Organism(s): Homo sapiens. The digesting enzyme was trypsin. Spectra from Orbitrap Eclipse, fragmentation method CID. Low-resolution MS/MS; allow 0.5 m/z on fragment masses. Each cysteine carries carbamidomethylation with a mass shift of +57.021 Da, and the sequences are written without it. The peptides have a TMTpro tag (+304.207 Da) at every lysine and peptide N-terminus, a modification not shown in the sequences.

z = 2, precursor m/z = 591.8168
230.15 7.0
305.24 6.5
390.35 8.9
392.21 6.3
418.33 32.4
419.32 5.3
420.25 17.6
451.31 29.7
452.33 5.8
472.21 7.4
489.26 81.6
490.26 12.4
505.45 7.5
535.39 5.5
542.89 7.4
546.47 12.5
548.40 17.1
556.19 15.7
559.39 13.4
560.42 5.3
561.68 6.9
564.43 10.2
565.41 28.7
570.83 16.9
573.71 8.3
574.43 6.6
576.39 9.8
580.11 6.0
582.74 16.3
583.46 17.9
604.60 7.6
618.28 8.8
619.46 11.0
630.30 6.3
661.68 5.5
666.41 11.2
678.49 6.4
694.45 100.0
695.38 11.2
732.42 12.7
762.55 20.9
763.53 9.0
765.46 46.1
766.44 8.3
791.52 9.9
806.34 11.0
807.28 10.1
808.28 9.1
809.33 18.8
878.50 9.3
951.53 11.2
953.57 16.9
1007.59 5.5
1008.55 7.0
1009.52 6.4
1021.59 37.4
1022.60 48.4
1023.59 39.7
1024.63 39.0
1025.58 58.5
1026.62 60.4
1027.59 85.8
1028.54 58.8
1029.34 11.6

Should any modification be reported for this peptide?
No modifications to list.

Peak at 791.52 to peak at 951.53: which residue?
A difference of 160.01 is observed; it matches cysteine (C) with carbamidomethylation, residue mass 160.03.

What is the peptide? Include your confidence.
1. IFEPCGR, 99%

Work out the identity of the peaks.
390.35: a1, 392.21: y3, 418.33: b1, 419.32: b1+i, 472.21: y4-NH3, 489.26: y4, 490.26: y4+i, 565.41: b2, 582.74: precursor-H2O(2+), 618.28: y5, 666.41: a3, 694.45: b3, 695.38: b3+i, 765.46: y6, 766.44: y6+i, 791.52: b4, 951.53: b5, 1008.55: b6

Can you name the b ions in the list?
b1, b2, b3, b4, b5 and b6.

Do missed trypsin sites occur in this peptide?
There are none.

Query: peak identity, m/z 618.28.
Peak m/z 618.28 -> y5: the last 5 residues (EPCGR), charge 1+.

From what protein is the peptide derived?
Retinal-specific phospholipid-transporting ATPase ABCA4 (ABCA4, P78363), residues 937 to 943.